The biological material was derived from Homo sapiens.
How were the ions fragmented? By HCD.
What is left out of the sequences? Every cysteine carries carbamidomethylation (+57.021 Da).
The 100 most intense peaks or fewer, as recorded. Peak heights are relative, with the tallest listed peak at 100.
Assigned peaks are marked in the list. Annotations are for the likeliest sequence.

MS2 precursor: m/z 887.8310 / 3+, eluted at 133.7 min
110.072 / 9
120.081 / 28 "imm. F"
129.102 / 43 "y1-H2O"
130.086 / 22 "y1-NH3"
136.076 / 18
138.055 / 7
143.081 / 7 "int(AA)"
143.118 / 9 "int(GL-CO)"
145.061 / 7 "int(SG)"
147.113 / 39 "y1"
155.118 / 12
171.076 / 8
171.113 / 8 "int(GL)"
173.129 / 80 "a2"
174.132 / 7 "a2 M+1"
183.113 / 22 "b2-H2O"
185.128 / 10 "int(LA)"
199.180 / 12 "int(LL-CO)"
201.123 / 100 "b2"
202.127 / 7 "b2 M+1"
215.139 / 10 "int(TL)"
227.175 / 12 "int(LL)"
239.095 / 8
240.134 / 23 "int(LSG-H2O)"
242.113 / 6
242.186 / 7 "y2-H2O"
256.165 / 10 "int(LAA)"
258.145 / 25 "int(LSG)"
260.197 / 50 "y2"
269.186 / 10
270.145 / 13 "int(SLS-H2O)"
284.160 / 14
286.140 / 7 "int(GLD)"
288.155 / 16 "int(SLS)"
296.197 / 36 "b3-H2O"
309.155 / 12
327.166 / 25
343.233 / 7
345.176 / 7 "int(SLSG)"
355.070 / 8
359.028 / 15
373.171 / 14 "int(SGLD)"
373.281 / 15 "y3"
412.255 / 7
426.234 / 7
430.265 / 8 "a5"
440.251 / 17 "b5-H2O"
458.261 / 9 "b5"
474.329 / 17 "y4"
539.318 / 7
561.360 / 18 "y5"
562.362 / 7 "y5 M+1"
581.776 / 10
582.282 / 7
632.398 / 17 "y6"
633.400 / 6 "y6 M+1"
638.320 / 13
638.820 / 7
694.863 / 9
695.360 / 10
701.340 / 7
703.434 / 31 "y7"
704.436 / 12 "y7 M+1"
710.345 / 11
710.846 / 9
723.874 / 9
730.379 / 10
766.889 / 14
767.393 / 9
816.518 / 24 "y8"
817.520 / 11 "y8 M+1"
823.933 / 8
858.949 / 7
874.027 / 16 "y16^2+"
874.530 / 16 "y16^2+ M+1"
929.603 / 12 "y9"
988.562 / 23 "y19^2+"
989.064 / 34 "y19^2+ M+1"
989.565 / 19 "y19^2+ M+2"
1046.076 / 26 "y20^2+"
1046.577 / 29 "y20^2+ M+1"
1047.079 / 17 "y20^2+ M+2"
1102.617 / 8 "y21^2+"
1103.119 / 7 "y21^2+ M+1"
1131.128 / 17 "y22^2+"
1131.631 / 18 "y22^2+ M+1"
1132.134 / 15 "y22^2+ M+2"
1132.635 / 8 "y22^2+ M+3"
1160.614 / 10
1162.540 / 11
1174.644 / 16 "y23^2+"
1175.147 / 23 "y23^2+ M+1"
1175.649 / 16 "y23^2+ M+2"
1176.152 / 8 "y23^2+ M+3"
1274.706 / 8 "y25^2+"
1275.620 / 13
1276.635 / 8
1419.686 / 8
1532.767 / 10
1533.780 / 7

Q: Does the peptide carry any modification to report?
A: No modification to report.

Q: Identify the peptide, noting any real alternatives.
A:
1. LSLSGLDGGDSINRSFLLLAASTLLK (very high, 99%)

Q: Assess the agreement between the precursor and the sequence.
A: The expected m/z is 887.8322, making the error -1.4 ppm.

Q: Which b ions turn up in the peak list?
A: b2 and b5.

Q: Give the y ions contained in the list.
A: y1, y2, y3, y4, y5, y6, y7, y8, y9, y16, y19, y20, y21, y22, y23 and y25.

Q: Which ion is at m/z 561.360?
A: m/z 561.360 is assigned as y5, that is, the last 5 residues (STLLK), charge 1+.